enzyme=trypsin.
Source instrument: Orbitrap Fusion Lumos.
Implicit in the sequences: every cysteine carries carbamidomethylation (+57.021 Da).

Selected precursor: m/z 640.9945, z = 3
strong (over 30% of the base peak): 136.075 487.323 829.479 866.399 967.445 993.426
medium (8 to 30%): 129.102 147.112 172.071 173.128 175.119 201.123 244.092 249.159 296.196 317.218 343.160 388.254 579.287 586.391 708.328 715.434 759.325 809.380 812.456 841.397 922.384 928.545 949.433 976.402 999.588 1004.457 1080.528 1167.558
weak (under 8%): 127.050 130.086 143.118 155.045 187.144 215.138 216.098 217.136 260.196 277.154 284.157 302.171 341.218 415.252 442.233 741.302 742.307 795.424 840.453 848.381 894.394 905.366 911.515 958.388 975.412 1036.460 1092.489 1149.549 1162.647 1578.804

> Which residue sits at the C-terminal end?
K, lysine.

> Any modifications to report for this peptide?
No modification to report.

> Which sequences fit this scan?
  GNTDNKEYAVNEVVAGIK 99%

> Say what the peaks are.
y8 at 829.479 | Imm-Y at 136.075 | y5 at 487.323 | b9 at 993.426 | y6 at 586.391 | y4 at 388.254 | y7 at 715.434 | b9-NH3 at 976.402 | b8 at 922.384 | y3 at 317.218 | y9 at 928.545 | int. VNE at 343.160 | b7 at 759.325 | int. NE at 244.092 | y8-NH3 at 812.456 | y1 at 147.112 | y1-H2O at 129.102 | b2 at 172.071 | y10 at 999.588 | b8-NH3 at 905.366 | b10 at 1092.489 | b9-H2O at 975.412 | b2-NH3 at 155.045 | y9-NH3 at 911.515 | a8 at 894.394 | y11 at 1162.647 | y2 at 260.196 | y1-NH3 at 130.086 | int. NT at 216.098 | int. VAGI at 341.218

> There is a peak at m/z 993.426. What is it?
mz=993.426; ion=b9; description=the first 9 residues (GNTDNKEYA), charge 1+

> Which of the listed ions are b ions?
b2, b7, b8, b9 and b10.

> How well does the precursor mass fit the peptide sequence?
With a calculated m/z of 640.9936, the error comes to +1.5 ppm.